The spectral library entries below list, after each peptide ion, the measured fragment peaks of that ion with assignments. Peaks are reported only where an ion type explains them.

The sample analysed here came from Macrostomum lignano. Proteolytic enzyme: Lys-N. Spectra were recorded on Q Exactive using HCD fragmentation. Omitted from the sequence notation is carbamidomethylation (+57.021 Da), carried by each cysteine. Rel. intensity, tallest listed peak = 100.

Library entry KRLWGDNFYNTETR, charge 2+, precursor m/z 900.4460
112.088 <10> <imm. R-NH3>
120.081 <19> <imm. F>
136.076 <23> <imm. Y>
158.093 <9> <y1-NH3>
175.119 <48> <y1>
259.140 <13> <y2-NH3>
268.178 <27> <b2-NH3>
276.167 <100> <y2>
285.204 <22> <b2>
756.417 <62> <b6>
891.441 <19> <precursor-H2O²⁺>
891.936 <67> <precursor-NH3²⁺>
930.429 <7> <y7>
1044.476 <55> <y8>
1216.524 <14> <y10>
1402.607 <12> <y11>
1515.688 <14> <y12>
1524.726 <20> <b12>
Probability correct: 99%